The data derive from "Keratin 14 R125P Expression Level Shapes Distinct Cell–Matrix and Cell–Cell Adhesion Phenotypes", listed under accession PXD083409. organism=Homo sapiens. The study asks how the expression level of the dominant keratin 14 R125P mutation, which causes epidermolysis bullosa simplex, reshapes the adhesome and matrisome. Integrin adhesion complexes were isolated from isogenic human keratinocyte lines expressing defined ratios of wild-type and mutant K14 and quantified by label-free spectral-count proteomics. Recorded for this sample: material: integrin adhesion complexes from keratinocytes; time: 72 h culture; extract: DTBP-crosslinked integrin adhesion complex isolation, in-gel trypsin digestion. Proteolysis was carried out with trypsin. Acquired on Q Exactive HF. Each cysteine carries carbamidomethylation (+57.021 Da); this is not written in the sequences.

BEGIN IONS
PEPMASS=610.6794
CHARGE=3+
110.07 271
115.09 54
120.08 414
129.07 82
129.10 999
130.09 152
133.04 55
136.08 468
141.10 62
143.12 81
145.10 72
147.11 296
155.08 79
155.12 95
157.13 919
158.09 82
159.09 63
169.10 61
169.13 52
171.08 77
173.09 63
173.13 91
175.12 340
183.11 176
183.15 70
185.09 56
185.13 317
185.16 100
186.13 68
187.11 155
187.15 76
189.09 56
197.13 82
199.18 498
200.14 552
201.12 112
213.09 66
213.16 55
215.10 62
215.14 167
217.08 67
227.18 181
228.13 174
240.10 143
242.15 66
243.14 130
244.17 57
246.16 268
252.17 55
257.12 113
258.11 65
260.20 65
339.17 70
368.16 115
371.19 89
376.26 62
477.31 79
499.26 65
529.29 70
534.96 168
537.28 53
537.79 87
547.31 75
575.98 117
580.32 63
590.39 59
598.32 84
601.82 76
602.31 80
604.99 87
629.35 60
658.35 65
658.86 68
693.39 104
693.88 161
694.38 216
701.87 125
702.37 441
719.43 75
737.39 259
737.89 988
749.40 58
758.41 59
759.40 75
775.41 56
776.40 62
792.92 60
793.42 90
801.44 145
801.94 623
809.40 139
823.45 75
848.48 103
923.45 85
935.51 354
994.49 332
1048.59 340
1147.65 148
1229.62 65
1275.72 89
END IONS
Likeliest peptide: AILEQQVLSEELTTKK
P(correct): 99%
Other possibilities: n/a
Formula: C80H140N20O28
Calculated monoisotopic mass: 1829.0146 Da
Mass error: +1.0 ppm
Share of listed intensity explained: 30%
Observed mass: 1829.016 Da
Residues the ladder does not order: A1-I2, L3-Q5, T14-K15
Fragment annotation:
- 129.10: y1-18
- 157.13: a2
- 935.51: y8
- 1048.59: y9
- 185.13: b2
- 147.11: y1
- 694.38: y12-17^2 M+1
- 693.88: y12-17^2
- 130.09: y1-17
- 1147.65: y10
- 693.39: y12-18^2
- 848.48: y7
- 371.19: internal LEQ
- 1275.72: y11
- 477.31: y4
- 719.43: y6
- 823.45: y14^2
- 499.26: internal LEQQ
- 376.26: y3
- 629.35: y11-18^2
- 590.39: y5
- 758.41: y13-17^2